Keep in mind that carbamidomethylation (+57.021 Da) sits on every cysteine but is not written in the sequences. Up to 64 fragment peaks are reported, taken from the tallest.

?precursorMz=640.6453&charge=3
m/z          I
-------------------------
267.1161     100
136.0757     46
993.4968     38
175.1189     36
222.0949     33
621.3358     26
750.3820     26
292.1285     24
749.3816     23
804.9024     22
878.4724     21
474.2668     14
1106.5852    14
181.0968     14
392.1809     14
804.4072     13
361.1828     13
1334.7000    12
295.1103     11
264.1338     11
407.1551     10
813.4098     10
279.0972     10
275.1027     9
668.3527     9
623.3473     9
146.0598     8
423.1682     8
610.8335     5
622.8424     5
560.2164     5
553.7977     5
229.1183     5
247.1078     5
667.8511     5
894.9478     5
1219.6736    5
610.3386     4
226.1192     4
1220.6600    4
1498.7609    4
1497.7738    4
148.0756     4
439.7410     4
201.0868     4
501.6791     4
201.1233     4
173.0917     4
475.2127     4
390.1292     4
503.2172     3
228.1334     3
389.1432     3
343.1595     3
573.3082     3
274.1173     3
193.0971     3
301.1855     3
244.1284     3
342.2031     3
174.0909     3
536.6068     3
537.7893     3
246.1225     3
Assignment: MYQYDLIDKEFLADR - 99%
Formula: C87H130N20O27S
Calculated mass: 1918.9135 Da
Mass error: +0.3 ppm
Matched intensity: 78%
Protein match: Sulfite reductase, beta subunit (cysI, A0A0H3C5T3)
Position in protein: 1-15
Organism: Caulobacter vibrioides
Measured neutral mass: 1918.914 Da
Residues whose order the peaks leave open: A13-D14
Annotation: {"imm. Y": 136.0757, "y1": 175.1189, "y3(2+)": 181.0968, "internal DL-CO": 201.1233, "internal DL": 229.1183, "internal DK": 244.1284, "internal YQ-CO": 264.1338, "a2": 267.1161, "internal YD": 279.0972, "internal YQ": 292.1285, "b2": 295.1103, "internal DLI": 342.2031, "y3": 361.1828, "internal YDL": 392.1809, "internal QYD": 407.1551, "b3": 423.1682, "y7(2+)": 439.7410, "y4": 474.2668, "y9(2+)": 553.7977, "y10(2+)": 610.3386, "y5": 621.3358, "y11(2+)": 667.8511, "y12(2+)": 749.3816, "y6": 750.3820, "y13-H2O(2+)": 804.4072, "y13-NH3(2+)": 804.9024, "y13(2+)": 813.4098, "y7": 878.4724, "y14(2+)": 894.9478, "y8": 993.4968, "y9": 1106.5852, "y10": 1219.6736, "y11": 1334.7000, "y12": 1497.7738}

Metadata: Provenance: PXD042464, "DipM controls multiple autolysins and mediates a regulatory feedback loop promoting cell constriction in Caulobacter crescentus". Biological source: Caulobacter vibrioides. Sample details: strain: NA1000 derivative; material: cells; extract: anti-FLAG co-immunoprecipitation after formaldehyde crosslinking. The digestion used trypsin. Acquisition: HCD on Q Exactive Plus.